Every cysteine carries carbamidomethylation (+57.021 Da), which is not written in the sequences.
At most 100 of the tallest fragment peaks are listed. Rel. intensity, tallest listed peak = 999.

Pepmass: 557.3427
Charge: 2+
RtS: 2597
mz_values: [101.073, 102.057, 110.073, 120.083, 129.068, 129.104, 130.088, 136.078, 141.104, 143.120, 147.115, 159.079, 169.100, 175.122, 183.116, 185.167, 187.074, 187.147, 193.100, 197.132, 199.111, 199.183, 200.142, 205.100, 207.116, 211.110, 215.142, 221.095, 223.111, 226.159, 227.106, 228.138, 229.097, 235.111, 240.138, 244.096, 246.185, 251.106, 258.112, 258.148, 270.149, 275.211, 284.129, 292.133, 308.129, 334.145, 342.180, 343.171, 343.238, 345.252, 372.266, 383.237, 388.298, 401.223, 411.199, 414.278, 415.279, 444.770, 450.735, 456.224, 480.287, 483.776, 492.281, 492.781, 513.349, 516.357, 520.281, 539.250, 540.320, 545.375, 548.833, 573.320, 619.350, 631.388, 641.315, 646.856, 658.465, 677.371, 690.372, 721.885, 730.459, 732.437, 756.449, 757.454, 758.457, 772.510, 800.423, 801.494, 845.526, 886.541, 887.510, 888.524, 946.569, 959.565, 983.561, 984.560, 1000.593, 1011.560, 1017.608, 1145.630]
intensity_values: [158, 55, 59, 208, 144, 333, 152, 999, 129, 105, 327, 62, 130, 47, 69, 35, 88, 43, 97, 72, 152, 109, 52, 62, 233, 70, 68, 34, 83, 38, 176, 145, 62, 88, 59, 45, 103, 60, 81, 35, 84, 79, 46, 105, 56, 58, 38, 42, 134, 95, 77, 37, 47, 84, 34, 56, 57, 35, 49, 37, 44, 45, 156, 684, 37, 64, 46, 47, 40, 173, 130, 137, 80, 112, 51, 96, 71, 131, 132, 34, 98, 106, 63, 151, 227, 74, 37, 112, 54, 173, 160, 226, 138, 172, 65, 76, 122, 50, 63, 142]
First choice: INNNISIVVK
Confidence: 99%
PTMs: none; Matched intensity: 22%; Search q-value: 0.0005; Residues whose order the peaks leave open: S6-I7
Annotated peaks: 129.104 [y1-H2O]; 130.088 [y1-NH3]; 147.115 [y1]; 200.142 [a2]; 211.110 [b2-NH3]; 228.138 [b2]; 246.185 [y2]; 342.180 [b3]; 345.252 [y3]; 456.224 [b4]; 492.281 [y9-NH3^2+]; 545.375 [y5]; 548.833 [precursor-NH3^2+]; 658.465 [y6]; 772.510 [y7]; 886.541 [y8]; 983.561 [y9-NH3]; 984.560 [y9-NH3 13C]; 1000.593 [y9]
Likely also present: AGYSFGEASAVDQLKK, 3+, precursor 557.63. Ions: 129.068 [b2]; 275.211 [y2]; 292.133 [b3]; 388.298 [y3]; 516.357 [y4]; 631.388 [y5]; 730.459 [y6]; 801.494 [y7]; 888.524 [y8]; 959.565 [y9]; 1145.630 [y11]

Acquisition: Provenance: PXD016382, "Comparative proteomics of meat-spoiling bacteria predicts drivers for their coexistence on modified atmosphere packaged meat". Sample conditions: material: bacterial cells; medium: meat simulation medium; time: exponential growth phase. The enzyme used for digestion was trypsin. The mass spectrometer used was Q Exactive HF-X, with HCD as the fragmentation method.